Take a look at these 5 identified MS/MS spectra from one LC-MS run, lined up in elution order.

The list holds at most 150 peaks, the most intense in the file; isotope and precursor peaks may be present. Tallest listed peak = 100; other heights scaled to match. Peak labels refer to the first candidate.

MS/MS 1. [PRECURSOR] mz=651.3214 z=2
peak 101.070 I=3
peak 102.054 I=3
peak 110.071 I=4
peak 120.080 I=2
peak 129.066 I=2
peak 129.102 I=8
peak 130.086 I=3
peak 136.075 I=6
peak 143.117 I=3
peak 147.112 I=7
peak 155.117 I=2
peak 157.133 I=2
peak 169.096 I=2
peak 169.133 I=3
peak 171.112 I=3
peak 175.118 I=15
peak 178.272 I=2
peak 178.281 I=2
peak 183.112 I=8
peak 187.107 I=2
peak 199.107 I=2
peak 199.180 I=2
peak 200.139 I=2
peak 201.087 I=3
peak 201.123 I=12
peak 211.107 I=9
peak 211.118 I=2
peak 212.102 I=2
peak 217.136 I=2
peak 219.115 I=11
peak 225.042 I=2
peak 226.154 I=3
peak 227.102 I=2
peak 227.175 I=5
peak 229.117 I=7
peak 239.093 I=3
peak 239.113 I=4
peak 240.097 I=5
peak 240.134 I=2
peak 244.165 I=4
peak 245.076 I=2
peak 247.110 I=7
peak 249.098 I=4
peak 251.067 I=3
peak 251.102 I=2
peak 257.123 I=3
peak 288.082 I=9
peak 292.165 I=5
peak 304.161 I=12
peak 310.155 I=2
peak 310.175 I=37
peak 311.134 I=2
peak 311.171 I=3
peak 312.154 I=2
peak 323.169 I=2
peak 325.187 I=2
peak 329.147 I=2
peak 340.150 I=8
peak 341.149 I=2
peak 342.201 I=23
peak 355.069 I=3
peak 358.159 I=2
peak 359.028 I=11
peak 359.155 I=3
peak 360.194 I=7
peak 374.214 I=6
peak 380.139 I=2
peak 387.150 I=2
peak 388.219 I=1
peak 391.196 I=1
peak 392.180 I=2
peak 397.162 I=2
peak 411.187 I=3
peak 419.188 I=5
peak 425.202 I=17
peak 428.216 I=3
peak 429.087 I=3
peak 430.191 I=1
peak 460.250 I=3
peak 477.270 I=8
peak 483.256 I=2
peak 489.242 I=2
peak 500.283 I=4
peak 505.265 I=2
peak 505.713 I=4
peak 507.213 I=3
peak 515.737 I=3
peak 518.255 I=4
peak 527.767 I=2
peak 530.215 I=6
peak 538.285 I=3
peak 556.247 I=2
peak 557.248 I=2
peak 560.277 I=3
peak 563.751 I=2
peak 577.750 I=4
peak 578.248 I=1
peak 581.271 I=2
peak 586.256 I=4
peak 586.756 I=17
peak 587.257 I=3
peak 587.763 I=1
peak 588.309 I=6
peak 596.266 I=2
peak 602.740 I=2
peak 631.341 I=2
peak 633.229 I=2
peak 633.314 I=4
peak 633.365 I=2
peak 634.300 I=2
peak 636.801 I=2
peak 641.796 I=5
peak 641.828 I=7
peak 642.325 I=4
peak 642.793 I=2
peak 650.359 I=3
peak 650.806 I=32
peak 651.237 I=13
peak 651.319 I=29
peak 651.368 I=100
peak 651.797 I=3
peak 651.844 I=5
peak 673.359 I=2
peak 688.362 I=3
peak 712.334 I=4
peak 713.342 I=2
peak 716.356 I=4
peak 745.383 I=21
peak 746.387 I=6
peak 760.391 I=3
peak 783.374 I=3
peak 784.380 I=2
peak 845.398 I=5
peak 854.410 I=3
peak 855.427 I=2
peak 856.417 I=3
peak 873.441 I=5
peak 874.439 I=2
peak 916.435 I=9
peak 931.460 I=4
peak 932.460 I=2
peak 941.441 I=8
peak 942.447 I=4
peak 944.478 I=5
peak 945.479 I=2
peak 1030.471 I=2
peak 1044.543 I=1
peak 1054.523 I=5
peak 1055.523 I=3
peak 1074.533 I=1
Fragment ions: 102.054 E immonium, 110.071 H immonium, 175.118 y1, 183.112 b2-CH4SO, 219.115 a2, 247.110 b2, 360.194 b3, 527.767 y10++, 556.247 y4, 557.248 y4 M+1, 712.334 y6, 713.342 y6 M+1, 745.383 b8, 746.387 b8 M+1, 783.374 y7, 784.380 y7 M+1, 854.410 y8, 856.417 b9-H2O, 941.441 y9, 942.447 y9 M+1, 1054.523 y10, 1055.523 y10 M+1
Leading candidate: M[+15.9949]VLSAAGVEHDR picked at isotope +1
ID confidence: 99%

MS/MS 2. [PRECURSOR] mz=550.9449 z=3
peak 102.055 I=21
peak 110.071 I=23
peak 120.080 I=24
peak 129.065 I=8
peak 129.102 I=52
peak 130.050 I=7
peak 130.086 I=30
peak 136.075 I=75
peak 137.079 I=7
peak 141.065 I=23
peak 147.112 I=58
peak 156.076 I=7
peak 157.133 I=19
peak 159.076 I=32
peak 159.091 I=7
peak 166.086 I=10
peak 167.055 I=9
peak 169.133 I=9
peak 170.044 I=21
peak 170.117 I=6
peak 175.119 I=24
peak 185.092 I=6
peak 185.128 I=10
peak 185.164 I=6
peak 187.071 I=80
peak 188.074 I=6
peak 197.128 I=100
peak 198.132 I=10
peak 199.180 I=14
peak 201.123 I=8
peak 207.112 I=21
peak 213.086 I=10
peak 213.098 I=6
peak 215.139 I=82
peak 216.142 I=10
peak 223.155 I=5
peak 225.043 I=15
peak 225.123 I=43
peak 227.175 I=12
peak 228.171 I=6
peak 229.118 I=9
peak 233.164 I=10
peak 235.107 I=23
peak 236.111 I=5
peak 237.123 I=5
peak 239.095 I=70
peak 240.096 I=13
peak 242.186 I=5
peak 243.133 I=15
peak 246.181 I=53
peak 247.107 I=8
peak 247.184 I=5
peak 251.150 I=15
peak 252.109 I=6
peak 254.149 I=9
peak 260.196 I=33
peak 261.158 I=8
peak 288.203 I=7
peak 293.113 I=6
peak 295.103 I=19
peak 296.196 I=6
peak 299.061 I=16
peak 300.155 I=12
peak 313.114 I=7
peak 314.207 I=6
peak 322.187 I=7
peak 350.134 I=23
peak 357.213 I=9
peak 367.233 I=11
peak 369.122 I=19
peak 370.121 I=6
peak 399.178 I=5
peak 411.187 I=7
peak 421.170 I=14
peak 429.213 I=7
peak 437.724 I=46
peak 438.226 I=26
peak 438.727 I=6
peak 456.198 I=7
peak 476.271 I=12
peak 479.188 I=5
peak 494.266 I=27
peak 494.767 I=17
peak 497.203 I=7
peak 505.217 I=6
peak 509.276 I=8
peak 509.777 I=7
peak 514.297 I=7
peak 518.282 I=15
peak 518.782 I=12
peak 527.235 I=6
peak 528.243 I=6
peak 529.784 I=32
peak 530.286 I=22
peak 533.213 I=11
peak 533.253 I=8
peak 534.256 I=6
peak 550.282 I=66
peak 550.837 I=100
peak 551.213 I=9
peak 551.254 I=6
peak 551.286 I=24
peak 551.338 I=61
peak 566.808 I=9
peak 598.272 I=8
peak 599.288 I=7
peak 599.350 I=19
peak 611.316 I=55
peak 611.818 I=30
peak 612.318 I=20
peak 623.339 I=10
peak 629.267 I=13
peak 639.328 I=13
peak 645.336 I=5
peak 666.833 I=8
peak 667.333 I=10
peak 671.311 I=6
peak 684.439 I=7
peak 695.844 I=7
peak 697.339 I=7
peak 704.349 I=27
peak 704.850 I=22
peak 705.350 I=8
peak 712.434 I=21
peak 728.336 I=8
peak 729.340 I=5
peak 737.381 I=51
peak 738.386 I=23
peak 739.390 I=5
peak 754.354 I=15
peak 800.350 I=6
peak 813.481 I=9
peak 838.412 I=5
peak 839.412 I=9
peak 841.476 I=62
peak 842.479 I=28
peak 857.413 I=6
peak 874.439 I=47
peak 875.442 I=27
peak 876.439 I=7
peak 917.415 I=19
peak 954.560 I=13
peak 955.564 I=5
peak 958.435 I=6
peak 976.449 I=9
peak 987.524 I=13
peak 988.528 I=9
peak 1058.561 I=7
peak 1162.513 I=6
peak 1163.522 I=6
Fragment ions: 102.055 a1, 110.071 H immonium, 120.080 F immonium, 129.102 y1-H2O, 130.086 y1-NH3, 136.075 Y immonium, 137.079 Y immonium M+1, 147.112 y1, 157.133 int. AL-CO, 159.076 int. GE-CO, 185.128 int. AL, 187.071 int. GE, 188.074 int. GE M+1, 201.123 int. EV-CO, 207.112 int. YA-CO, 215.139 a2, 216.142 a2 M+1, 223.155 int. LH-CO, 225.123 b2-H2O, 228.171 y2-H2O, 229.118 int. EV, 235.107 int. YA, 236.111 int. YA M+1, 243.133 b2, 246.181 y2, 247.184 y2 M+1, 251.150 int. LH, 252.109 int. HN, 293.113 int. EY, 300.155 b3, 322.187 int. ALH, 350.134 int. GEY, 357.213 y3-H2O, 399.178 int. HNF, 411.187 b4-H2O, 421.170 int. GEYA, 429.213 y7-NH3++, 437.724 y7++, 438.226 y7++ M+1, 438.727 y7++ M+2, 476.271 y4, 494.266 y8++, 494.767 y8++ M+1, 529.784 y9++, 530.286 y9++ M+1, 611.316 y10++, 611.818 y10++ M+1, 612.318 y10++ M+2, 623.339 y5, 666.833 y11-H2O++, 667.333 y11-H2O++ M+1, 704.349 y12++, 704.850 y12++ M+1, 705.350 y12++ M+2, 737.381 y6, 738.386 y6 M+1, 739.390 y6 M+2, 857.413 y7-NH3, 874.439 y7, 875.442 y7 M+1, 876.439 y7 M+2, 987.524 y8, 988.528 y8 M+1, 1058.561 y9
Leading candidate: ELGEYALHNFTEVK picked at isotope +1
ID confidence: 99%

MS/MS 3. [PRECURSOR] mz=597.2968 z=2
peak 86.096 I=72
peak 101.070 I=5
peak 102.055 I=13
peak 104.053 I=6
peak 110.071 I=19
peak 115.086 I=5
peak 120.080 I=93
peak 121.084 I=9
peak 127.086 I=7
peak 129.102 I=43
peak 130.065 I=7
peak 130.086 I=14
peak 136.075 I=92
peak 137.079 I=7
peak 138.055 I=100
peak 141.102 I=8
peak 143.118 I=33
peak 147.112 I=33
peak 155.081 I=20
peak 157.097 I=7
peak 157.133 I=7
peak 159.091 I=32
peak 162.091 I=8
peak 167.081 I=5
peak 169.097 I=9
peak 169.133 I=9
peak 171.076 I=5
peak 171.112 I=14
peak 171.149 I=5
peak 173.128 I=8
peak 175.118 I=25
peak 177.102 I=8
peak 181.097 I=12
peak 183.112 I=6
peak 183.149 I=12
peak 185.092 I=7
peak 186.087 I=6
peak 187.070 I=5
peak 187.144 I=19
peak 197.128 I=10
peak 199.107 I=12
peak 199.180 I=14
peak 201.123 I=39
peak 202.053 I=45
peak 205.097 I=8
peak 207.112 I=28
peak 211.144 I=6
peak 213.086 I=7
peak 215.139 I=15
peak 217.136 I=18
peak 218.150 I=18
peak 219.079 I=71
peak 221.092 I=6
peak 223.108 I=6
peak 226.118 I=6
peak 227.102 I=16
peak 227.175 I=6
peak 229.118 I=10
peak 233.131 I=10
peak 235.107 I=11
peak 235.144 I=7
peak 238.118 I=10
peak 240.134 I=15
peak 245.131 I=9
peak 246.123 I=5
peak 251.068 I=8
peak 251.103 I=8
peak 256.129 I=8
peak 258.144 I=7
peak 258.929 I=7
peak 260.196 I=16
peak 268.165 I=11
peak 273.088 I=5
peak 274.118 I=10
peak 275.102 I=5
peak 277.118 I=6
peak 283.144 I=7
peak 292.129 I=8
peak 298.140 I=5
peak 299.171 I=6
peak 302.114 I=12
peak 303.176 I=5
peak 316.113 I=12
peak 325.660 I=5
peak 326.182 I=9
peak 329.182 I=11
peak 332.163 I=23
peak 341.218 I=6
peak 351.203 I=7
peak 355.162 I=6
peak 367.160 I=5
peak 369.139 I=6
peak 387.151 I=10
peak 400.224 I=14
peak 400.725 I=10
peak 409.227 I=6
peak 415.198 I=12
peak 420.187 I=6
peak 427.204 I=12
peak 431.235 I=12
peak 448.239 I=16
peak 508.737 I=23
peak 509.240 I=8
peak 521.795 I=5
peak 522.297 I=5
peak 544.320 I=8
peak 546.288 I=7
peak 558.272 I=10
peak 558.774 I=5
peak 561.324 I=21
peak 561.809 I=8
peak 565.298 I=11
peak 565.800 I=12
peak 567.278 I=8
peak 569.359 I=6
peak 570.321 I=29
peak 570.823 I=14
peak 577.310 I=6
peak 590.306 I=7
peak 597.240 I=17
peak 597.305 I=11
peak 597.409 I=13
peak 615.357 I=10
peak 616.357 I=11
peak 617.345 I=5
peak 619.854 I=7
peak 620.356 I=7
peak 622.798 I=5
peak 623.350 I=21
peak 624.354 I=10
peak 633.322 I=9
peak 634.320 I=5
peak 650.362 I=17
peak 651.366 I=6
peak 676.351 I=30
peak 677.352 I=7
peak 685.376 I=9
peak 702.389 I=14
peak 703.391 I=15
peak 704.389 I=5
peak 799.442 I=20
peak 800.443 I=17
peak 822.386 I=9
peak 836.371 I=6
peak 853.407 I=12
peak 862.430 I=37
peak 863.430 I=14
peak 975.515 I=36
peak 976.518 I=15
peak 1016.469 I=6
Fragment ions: 86.096 L/I immonium, 102.055 E immonium, 104.053 M immonium, 129.102 y1-H2O, 130.086 y1-NH3, 147.112 y1, 155.081 b2-CH4SO, 159.091 W immonium, 201.123 y2-NH3, 218.150 y2, 219.079 b2, 268.165 b3-CH4SO, 329.182 y3-H2O, 332.163 b3, 415.198 int. LWD, 448.239 y4, 561.324 y5, 565.298 precursor-CH4SO++, 565.800 precursor-CH4SO++ M+1, 676.351 y6, 677.352 y6 M+1, 862.430 y7, 863.430 y7 M+1, 975.515 y8, 976.518 y8 M+1
Leading candidate: AM[+15.9949]LWDLTEAK
ID confidence: 99%
Error: -0.6 ppm

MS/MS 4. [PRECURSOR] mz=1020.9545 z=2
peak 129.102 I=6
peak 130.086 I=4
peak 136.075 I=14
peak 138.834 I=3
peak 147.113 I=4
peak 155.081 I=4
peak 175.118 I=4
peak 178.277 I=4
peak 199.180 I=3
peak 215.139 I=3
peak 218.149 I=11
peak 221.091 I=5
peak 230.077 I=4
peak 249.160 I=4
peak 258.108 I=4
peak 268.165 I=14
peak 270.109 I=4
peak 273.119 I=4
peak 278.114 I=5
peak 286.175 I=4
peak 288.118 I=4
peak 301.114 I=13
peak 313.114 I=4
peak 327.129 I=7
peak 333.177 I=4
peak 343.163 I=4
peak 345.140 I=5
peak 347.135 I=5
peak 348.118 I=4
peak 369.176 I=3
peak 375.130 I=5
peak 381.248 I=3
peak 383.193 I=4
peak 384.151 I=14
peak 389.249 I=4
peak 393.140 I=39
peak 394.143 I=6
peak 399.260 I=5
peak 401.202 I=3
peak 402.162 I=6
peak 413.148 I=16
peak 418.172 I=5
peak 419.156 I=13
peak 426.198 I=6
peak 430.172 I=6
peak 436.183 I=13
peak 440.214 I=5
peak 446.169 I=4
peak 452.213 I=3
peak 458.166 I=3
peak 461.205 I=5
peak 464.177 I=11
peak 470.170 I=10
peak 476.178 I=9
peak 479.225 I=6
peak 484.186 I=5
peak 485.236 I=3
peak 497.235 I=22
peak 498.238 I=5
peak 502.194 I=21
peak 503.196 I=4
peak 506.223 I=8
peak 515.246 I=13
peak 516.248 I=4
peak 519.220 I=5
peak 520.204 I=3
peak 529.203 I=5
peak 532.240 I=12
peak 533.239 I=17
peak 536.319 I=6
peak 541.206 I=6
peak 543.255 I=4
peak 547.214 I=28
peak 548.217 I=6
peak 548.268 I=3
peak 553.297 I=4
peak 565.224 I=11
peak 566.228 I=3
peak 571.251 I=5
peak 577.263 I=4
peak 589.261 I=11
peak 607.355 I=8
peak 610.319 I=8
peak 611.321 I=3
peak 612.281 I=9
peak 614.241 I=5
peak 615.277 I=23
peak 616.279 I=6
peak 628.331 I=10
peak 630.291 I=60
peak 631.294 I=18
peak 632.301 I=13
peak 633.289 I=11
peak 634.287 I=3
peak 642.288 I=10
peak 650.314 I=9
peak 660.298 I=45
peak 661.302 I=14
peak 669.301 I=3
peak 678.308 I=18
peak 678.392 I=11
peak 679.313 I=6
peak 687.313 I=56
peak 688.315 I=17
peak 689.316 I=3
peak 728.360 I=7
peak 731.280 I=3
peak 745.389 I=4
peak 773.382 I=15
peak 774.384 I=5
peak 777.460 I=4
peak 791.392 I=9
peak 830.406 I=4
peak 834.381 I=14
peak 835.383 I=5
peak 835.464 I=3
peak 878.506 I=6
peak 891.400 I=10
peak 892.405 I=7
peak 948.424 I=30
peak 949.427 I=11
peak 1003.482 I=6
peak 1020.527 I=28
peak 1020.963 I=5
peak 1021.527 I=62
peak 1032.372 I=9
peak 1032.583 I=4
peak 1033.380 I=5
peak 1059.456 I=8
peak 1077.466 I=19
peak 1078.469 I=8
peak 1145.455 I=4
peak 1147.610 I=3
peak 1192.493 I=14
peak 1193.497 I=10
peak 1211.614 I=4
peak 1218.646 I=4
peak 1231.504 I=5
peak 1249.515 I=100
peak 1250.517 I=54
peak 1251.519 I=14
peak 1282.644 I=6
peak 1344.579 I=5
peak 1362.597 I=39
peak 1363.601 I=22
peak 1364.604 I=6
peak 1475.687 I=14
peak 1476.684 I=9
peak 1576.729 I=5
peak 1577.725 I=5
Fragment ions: 129.102 y1-H2O, 130.086 y1-NH3, 136.075 Y immonium, 147.113 y1, 155.081 int. GP, 215.139 int. TL, 218.149 y2, 221.091 b2, 230.077 int. GGD, 268.165 int. ATL-H2O, 270.109 int. DAT-H2O, 278.114 b3, 286.175 int. ATL, 288.118 int. DAT, 301.114 int. GGDA, 333.177 y3, 345.140 int. GDAT, 375.130 b4-H2O, 393.140 b4, 394.143 b4 M+1, 399.260 int. ATLI, 401.202 int. DATL, 413.148 int. PPCD, 418.172 y4-H2O, 419.156 y4-NH3, 436.183 y4, 446.169 b5-H2O, 464.177 b5, 484.186 int. PPCDA, 533.239 y5, 547.214 b6-H2O, 548.217 b6-H2O M+1, 565.224 b6, 566.228 b6 M+1, 612.281 y6-H2O, 630.291 y6, 631.294 y6 M+1, 632.301 y6 M+2, 650.314 a7, 660.298 b7-H2O, 661.302 b7-H2O M+1, 669.301 y7-H2O, 678.308 b7, 679.313 b7 M+1, 687.313 y7, 688.315 y7 M+1, 689.316 y7 M+2, 773.382 b8-H2O, 774.384 b8-H2O M+1, 791.392 b8, 830.406 b9-H2O, 834.381 y8, 835.383 y8 M+1, 891.400 y9, 892.405 y9 M+1, 948.424 y10, 949.427 y10 M+1, 1059.456 y11-H2O, 1077.466 y11, 1078.469 y11 M+1, 1192.493 y12, 1193.497 y12 M+1, 1231.504 y13-H2O, 1249.515 y13, 1250.517 y13 M+1, 1251.519 y13 M+2, 1344.579 y14-H2O, 1362.597 y14, 1363.601 y14 M+1, 1364.604 y14 M+2, 1475.687 y15, 1476.684 y15 M+1, 1576.729 y16, 1577.725 y16 M+1
Leading candidate: YGGDATLIGDEGGFGPPCDAK picked at isotope +1
ID confidence: 99%

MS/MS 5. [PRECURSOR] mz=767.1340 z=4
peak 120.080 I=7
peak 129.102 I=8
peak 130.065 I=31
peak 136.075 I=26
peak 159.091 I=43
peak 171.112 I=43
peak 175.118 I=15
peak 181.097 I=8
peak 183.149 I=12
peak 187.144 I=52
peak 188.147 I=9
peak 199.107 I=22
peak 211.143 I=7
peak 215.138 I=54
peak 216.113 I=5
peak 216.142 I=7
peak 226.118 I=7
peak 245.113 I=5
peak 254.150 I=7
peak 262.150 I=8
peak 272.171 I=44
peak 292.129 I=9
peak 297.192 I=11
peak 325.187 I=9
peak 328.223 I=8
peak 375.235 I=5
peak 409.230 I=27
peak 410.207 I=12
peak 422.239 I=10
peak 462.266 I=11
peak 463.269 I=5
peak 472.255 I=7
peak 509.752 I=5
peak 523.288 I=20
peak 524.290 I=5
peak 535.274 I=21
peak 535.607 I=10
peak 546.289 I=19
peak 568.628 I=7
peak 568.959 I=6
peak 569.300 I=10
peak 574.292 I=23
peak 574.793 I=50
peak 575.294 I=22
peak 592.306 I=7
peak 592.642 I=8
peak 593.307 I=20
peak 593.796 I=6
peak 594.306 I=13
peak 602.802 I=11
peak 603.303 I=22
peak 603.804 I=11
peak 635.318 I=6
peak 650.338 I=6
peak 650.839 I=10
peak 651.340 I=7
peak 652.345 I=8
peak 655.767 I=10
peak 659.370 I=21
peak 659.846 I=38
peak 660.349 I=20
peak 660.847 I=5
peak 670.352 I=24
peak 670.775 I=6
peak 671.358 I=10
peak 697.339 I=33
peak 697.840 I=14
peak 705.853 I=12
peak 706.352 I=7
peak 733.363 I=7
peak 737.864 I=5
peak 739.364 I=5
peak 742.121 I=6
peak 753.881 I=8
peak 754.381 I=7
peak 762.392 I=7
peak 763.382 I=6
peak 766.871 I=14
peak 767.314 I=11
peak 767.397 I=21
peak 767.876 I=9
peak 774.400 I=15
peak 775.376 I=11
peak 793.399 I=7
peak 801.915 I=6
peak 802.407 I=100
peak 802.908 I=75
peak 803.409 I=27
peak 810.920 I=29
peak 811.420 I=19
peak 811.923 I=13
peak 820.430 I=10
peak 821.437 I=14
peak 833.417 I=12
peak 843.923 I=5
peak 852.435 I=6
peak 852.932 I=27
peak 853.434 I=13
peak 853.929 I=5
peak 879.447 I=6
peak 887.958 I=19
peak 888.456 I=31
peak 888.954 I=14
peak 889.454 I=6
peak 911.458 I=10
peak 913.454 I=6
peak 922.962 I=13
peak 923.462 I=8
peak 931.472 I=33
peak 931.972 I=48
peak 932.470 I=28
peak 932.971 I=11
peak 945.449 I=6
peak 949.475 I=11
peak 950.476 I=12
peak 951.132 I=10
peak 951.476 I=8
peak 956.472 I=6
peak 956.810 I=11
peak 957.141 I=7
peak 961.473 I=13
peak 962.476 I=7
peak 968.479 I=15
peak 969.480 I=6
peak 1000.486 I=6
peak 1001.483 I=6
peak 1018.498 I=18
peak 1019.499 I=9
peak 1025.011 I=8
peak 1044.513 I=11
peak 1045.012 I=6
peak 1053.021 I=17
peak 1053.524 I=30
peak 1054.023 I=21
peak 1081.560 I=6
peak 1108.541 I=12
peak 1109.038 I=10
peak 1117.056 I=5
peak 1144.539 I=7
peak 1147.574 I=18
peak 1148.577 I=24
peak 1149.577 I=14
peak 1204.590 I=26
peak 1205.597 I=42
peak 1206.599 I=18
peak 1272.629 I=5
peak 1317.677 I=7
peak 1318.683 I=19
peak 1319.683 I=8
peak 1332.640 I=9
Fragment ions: 120.080 F immonium, 136.075 Y immonium, 159.091 W immonium, 171.112 a2, 175.118 y1, 181.097 b2-H2O, 183.149 int. PI-CO, 199.107 b2, 211.143 int. PI, 226.118 int. PAG, 272.171 y2, 292.129 int. YQ, 325.187 int. PAGV, 409.230 y3, 410.207 int. VFY, 422.239 int. PPAGV, 472.255 int. PAGVF, 523.288 b6, 524.290 b6 M+1, 546.289 y4, 568.628 y16+++, 568.959 y16+++ M+1, 592.306 y17+++, 592.642 y17+++ M+1, 635.318 int. PAGVFY, 652.345 b7-H2O, 659.370 y5, 670.352 b7, 671.358 b7 M+1, 697.339 y13-NH3++, 697.840 y13-NH3++ M+1, 705.853 y13++, 706.352 y13++ M+1, 753.881 y14-NH3++, 754.381 y14-NH3++ M+1, 762.392 y14++, 774.400 y6, 801.915 y15-H2O++, 802.407 y15-NH3++, 802.908 y15-NH3++ M+1, 803.409 y15-NH3++ M+2, 810.920 y15++, 811.420 y15++ M+1, 811.923 y15++ M+2, 833.417 b8, 843.923 y16-NH3++, 852.435 y16++, 879.447 y17-NH3++, 887.958 y17++, 888.456 y17++ M+1, 888.954 y17++ M+2, 889.454 y17++ M+3, 911.458 y7, 922.962 y18-NH3++, 923.462 y18-NH3++ M+1, 931.472 y18++, 931.972 y18++ M+1, 932.470 y18++ M+2, 932.971 y18++ M+3, 950.476 y8-H2O, 951.476 y8-H2O M+1, 956.472 y27+++, 956.810 y27+++ M+1, 957.141 y27+++ M+2, 961.473 b9, 962.476 b9 M+1, 968.479 y8, 969.480 y8 M+1, 1000.486 b10-H2O, 1001.483 b10-H2O M+1, 1018.498 b10, 1019.499 b10 M+1, 1044.513 y20-NH3++, 1045.012 y20-NH3++ M+1, 1053.021 y20++, 1053.524 y20++ M+1, 1054.023 y20++ M+2, 1081.560 y9, 1108.541 y21-NH3++, 1109.038 y21-NH3++ M+1, 1117.056 y21++
Leading candidate: TPPAGVFYQGWSAT[-18.0106]PIANGSLGHDIHHPR
ID confidence: 85%
Lower-ranked matches: other, 15%
Error: +0.4 ppm

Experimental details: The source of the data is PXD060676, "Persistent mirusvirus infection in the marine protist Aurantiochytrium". Sample conditions: organism: Aurantiochytrium limacinum; strain: ATCC MYA-1381. The protease here was trypsin. Spectra were recorded on Orbitrap Fusion Lumos using HCD fragmentation.